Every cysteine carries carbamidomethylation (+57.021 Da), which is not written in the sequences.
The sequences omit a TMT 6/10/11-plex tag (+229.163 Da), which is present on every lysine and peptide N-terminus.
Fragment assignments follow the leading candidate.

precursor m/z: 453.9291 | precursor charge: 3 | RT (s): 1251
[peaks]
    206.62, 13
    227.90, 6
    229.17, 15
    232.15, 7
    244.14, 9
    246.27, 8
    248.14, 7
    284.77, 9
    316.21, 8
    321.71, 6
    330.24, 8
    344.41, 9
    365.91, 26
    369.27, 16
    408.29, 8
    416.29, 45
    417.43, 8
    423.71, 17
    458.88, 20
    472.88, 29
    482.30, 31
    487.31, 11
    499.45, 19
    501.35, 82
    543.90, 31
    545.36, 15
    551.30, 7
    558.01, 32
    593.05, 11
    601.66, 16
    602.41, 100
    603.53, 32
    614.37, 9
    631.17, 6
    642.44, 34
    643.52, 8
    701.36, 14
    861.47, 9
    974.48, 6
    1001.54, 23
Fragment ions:
m/z 602.41: y6
m/z 501.35: b7^2+
m/z 416.29: y4
m/z 642.44: b3-NH3
m/z 558.01: b8^2+
m/z 603.53: y6 iso1
m/z 482.30: b2-NH3
m/z 472.88: b6^2+
m/z 1001.54: b7
m/z 499.45: b2
m/z 229.17: y2-NH3
m/z 545.36: y5
m/z 701.36: y7
m/z 861.47: y8
m/z 408.29: b5^2+
m/z 643.52: b3-NH3 iso1
m/z 246.27: y2
m/z 330.24: b3^2+
m/z 417.43: y4 iso1
m/z 974.48: y9
Best candidate: RICVGEGLAR [very strong, 99%]
Matched intensity: 68%; Bond coverage: 8 of 9; Order not fixed by the main ion series: A9-R10

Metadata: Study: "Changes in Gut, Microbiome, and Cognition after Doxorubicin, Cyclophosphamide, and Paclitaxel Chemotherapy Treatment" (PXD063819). The sample originates from Mus musculus. Enzyme used for proteolysis: trypsin. Mass spectrometer used: Orbitrap Eclipse. Fragment m/z values are accurate only to about 0.5.